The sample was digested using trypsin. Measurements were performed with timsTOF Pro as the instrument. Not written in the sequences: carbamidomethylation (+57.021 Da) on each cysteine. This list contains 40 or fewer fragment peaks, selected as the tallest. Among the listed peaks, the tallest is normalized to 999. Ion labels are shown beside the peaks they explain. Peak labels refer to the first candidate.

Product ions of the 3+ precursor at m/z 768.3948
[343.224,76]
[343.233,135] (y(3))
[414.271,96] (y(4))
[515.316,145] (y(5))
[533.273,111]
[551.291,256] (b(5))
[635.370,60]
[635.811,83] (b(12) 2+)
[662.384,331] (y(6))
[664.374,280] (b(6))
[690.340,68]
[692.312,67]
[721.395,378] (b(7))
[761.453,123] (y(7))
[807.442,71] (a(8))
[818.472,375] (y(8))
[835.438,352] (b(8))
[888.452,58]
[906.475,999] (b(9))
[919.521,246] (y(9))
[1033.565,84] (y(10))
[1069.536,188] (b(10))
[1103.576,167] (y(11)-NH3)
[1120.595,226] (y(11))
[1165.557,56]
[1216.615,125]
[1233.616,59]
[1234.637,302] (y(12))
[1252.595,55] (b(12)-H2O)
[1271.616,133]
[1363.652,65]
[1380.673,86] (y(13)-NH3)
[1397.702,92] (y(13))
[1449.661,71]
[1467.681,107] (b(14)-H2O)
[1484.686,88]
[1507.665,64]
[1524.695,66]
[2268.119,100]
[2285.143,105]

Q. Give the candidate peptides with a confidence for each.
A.
* HVVTNIGNAYNSNTGVFTAPVK, 0.99

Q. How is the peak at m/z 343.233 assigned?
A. Ion: y(3). m/z: 343.233. Corresponds to the last 3 residues (PVK), charge 1+.